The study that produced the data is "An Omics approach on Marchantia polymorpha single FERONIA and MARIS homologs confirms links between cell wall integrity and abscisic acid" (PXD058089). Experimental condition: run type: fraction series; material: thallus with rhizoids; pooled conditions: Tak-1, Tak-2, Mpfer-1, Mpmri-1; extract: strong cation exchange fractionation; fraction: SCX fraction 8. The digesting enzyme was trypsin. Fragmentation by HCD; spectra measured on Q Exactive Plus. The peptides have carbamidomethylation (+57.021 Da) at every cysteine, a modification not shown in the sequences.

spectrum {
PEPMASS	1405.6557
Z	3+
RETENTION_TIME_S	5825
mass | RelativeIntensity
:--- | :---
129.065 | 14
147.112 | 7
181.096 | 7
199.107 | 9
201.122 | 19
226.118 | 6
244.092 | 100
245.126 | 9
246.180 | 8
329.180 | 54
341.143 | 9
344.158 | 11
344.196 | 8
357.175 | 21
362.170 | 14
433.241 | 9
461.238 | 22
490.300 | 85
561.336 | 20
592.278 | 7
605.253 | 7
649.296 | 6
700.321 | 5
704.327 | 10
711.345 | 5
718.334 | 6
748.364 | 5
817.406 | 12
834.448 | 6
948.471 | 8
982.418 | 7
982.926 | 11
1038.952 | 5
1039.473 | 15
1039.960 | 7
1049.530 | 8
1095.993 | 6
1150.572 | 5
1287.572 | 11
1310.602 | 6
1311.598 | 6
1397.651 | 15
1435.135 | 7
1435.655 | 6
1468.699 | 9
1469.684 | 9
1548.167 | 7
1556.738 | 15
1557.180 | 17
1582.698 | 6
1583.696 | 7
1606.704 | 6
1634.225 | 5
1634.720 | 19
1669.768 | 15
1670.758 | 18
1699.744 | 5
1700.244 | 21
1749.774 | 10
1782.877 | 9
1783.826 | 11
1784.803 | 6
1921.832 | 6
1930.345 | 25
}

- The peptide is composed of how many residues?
  Number of residues: 39.

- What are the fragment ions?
  * 147.112 = y1
* 246.180 = y2
* 490.300 = y4
* 561.336 = y5
* 834.448 = y7
* 1049.530 = y9
* 1150.572 = y10
* 1310.602 = y11
* 1397.651 = y12
* 1468.699 = y13
* 1669.768 = y15
* 948.471 = y17++
* 1699.744 = y31++
* 129.065 = b2
* 244.092 = b3
* 357.175 = b4
* 718.334 = b7
* 817.406 = b8
* 1583.696 = b30++
* 1634.225 = b31++
* 700.321 = b7-H2O
* 329.180 = a4
* 181.096 = internal-PT-H2O
* 199.107 = internal-PT
* 201.122 = internal-IS
* 245.126 = internal-PF
* 344.158 = internal-PTY-H2O
* 344.196 = internal-PFV
* 362.170 = internal-PTY
* 461.238 = internal-PTYV
* 592.278 = internal-PTYVM
* 649.296 = internal-PTYVMG
* 1311.598 = y11 isotope
* 1634.720 = b31++ isotope
* 1670.758 = y15 isotope

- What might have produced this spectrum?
  1. GADIPTYVMGVNEGDYSHEVANIISNASCTTNCLAPFVK - 0.99

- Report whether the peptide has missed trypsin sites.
  None were missed.

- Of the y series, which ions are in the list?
  y1, y2, y4, y5, y7, y9, y10, y11, y12, y13, y15, y17 and y31.

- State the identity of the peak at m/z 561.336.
  The identity of the m/z 561.336 peak is y5: the last 5 residues (APFVK), charge 1+.